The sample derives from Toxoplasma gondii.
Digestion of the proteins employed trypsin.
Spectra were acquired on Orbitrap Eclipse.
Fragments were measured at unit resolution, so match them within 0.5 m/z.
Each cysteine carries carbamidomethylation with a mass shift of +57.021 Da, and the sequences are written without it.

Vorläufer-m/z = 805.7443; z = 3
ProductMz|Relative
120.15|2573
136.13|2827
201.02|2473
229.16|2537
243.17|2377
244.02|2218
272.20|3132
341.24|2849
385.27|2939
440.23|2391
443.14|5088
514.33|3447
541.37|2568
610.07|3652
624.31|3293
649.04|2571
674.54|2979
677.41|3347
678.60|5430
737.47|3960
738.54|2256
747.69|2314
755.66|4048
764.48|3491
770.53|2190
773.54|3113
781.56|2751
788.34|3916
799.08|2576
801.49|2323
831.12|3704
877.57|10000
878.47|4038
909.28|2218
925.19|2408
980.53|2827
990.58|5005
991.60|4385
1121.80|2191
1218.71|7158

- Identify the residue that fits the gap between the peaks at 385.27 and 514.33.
  The two peaks differ by 129.06; this matches glutamate (E), residue mass 129.04.

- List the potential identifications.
  AVAADLTLPTDEPMIAEYELPR
Match confidence: confident

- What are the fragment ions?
  272.20 is y2; 385.27 is y3; 514.33 is y4; 677.41 is y5; 877.57 is y7; 990.58 is y8; 1218.71 is y10; 610.07 is y10 2+; 674.54 is y11 2+; 831.12 is y14 2+; 541.37 is b6; 737.47 is b8-H2O; 136.13 is imm Y; 738.54 is b8-H2O M+1; 878.47 is y7 M+1

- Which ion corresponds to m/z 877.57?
  What appears at m/z 877.57 is y7, namely the last 7 residues (AEYELPR), charge 1+.

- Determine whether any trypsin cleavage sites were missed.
  None were missed.